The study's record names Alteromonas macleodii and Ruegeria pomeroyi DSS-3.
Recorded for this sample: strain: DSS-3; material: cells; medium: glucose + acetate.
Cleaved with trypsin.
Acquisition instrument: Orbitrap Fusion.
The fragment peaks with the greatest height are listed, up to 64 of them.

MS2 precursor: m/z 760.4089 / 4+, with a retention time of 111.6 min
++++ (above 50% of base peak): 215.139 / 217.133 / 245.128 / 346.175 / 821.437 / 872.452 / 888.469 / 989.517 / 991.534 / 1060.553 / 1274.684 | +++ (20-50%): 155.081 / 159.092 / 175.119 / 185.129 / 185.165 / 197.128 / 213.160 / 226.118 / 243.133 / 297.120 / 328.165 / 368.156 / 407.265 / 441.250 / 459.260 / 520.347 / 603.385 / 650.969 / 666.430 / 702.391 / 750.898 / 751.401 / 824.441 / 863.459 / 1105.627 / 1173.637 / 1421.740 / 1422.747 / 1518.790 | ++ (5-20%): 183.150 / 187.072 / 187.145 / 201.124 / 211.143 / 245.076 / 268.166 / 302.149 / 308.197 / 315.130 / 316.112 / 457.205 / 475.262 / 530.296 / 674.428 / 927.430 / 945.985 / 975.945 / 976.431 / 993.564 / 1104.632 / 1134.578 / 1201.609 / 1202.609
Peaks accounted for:
- 1421.74: y(13)
- 1518.79: y(14) +P
- 872.45: y(17)²⁺ +PGA
- 945.99: y(18)²⁺ +F
- 187.07: b(2) +EG
- 315.13: b(3) +Q
- 457.21: b(5) +AA
- 863.46: b(9)
- 750.90: y(14)-H2O²⁺
- 297.12: b(3)-H2O
- 368.16: b(4)-H2O
- 751.40: y(14)-H2O²⁺+i
- 1422.75: y(13)+i
Sequence: EGQAAPPLVLTAFPGAPGFDDATLRDGKVK
How sure: strong
Modifications: none
Elemental formula: C137H216N36O42
Monoisotopic mass: 3037.5873 Da
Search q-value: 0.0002
Order not shown by the fragments: E1-G2, P6-V9, L10-A12, P14-A16, G18-K30